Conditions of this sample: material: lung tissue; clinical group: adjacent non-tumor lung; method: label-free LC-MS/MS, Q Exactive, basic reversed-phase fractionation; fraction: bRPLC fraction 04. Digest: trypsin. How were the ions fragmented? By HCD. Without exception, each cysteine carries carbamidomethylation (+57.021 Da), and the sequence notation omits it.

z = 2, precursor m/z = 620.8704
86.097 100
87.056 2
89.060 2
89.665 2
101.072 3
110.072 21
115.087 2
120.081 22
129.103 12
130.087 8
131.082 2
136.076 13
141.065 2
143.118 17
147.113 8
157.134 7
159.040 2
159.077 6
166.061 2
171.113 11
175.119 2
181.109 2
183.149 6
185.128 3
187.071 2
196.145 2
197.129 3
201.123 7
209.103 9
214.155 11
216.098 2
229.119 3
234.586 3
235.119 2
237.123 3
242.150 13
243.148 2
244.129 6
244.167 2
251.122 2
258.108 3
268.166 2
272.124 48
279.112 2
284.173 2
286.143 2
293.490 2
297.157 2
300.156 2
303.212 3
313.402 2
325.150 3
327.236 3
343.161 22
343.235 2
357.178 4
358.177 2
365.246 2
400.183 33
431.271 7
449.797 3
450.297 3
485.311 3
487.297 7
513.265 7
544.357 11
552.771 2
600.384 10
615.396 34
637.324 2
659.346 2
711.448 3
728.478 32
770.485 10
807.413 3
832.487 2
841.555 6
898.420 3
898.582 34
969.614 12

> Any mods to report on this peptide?
Yes - carbamylation on the N-terminus.

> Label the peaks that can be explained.
y1 +K 147.113
y2 +R 303.212
y3 +Q 431.271
y4 +I 544.357
y5 +A 615.396
y6 +I 728.478
y7 +I 841.555
y8 +G 898.582
y8^2 449.797
y9 +A 969.614
y9^2 485.311
b1 +[Carbamyl]-D 159.040
b2 +L 272.124
b3 +A 343.161
b4 +G 400.183
b5 +I 513.265
y1-H2O 129.103
y1-NH3 130.087
y6-NH3 711.448
b3-H2O 325.150
a2 244.129
int(GI-CO) 143.118
int(LA-CO) 157.134
int(GI) 171.113
int(LA) 185.128
int(IQ-CO) 214.155
int(IQ) 242.150
Imm-L/I 86.097
Imm-Q 101.072
y8^2 M+1 450.297

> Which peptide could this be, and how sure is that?
[Carbamyl]-DLAGIIAIQRK
Match probability: 99%
Next best: none in contention

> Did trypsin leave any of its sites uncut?
The enzyme failed to cut after R10, giving a count of 1.

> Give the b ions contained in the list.
b1, b2, b3, b4 and b5.

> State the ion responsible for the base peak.
m/z 86.097 corresponds to Imm-L/I, i.e. the immonium ion of leucine or isoleucine.

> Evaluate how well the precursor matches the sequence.
The m/z calculates to 620.8722, so the error is -3.0 ppm.